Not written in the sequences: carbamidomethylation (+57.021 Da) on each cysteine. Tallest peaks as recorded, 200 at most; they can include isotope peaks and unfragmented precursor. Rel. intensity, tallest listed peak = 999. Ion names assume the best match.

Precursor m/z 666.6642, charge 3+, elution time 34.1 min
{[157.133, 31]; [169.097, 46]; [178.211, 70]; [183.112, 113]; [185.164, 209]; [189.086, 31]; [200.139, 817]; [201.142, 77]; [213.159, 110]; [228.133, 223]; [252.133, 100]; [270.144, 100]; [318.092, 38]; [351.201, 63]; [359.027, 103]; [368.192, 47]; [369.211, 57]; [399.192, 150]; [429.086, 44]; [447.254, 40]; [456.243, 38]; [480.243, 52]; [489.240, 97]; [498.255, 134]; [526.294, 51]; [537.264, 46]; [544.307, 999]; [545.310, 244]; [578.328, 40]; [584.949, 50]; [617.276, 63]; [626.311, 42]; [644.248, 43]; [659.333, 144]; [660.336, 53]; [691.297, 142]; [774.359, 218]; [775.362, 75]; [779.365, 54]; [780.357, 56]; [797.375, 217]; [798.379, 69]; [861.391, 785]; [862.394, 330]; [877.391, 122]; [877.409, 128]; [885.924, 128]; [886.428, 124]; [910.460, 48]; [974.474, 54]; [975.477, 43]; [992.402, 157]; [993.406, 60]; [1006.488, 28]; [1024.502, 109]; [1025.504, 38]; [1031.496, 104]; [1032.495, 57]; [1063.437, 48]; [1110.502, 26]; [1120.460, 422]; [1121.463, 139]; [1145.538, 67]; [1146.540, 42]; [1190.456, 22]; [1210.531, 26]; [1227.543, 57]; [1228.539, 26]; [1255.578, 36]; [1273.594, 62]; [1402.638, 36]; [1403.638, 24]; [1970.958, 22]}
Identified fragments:
169.097: int PA
200.139: a2
201.142: a2 M+1
228.133: b2
252.133: int PAT-H2O
270.144: int PAT
318.092: int SDD
369.211: int PATV
447.254: y5
480.243: b5-NH3
498.255: int PATVE
526.294: y6-H2O
544.307: y6
545.310: y6 M+1
578.328: b6-H2O
659.333: y7
660.336: y7 M+1
774.359: y8
775.362: y8 M+1
861.391: y9
862.394: y9 M+1
877.409: y19-NH3++
885.924: y19++
886.428: y19++ M+1
974.474: y10
975.477: y10 M+1
1006.488: b11-H2O
1024.502: b11
1025.504: b11 M+1
1031.496: y11
1032.495: y11 M+1
1145.538: y12
1146.540: y12 M+1
1255.578: y14-H2O
1273.594: y14
1402.638: y15
1403.638: y15 M+1
Candidates, best first:
* NLPATVEGANGLSDDPGTAAK | 0.99
Calculated monoisotopic mass: 1996.9702 Da | Precursor mass error: +0.3 ppm | Matched intensity: 65% | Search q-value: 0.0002 | Protein: EcsC protein family protein (MSMEG_5048, A0R2B0) | Position in protein: 10-30 | Protein's organism: Mycolicibacterium smegmatis | Neutral mass: 1996.971 Da
Further peaks fit a co-eluting peptide: VLGADWSDAENR, 2+, precursor 666.81. Ions: b2 213.159, b5 456.243, y4 489.240, y6 691.297, y8 992.402, y9 1063.437, y10 1120.460

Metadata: The sample derives from Mycolicibacterium smegmatis. Anti-FLAG M2 resin immunoprecipitation from lysates, elution with 3x FLAG peptide, tryptic digestion; nanoLC on Acclaim PepMap100 50 cm column coupled to Orbitrap Fusion Lumos, label-free. The sample: material: cells; genotype: wild type (untagged); time: stationary phase (24 h); medium: Middlebrook 7H9 with 0.2% glycerol and 0.05% Tween 80; extract: anti-FLAG immunoprecipitation eluate. Proteins were digested with trypsin. Mass spectrometer: Orbitrap Fusion Lumos. Fragmentation method: HCD.